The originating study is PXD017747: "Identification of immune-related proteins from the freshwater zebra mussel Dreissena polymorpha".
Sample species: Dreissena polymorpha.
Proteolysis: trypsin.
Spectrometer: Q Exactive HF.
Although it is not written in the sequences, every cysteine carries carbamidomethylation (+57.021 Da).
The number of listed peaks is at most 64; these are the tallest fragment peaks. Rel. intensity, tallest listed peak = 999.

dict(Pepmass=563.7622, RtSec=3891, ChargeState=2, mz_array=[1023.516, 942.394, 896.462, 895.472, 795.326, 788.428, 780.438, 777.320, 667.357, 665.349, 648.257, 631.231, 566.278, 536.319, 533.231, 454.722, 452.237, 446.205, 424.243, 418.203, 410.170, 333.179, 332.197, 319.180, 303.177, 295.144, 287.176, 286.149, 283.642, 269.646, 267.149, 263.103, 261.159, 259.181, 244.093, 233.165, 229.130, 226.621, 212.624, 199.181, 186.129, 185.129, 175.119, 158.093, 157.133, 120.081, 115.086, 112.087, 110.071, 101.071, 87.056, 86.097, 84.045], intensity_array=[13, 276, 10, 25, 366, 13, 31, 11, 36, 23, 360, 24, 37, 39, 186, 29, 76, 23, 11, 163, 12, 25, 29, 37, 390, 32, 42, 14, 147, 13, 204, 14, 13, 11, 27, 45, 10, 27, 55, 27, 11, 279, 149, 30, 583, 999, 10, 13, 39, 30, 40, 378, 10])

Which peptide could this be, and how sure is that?
ALFFDDDGAR
Confidence in the match: 0.99

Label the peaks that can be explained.
immonium L/I 86.10
immonium R-NH3 112.09
immonium F 120.08
a2 157.13
y1-NH3 158.09
y1 175.12
b2 185.13
y2-NH3 229.13
int(LF-CO) 233.17
int(DGA) 244.09
int(LF) 261.16
int(FD) 263.10
int(FF-CO) 267.15
y3-NH3 286.15
int(FF) 295.14
y3 303.18
b3 332.20
int(FFD) 410.17
y4 418.20
y5 533.23
y6-NH3 631.23
y6 648.26
y7-H2O 777.32
y7 795.33
y8 942.39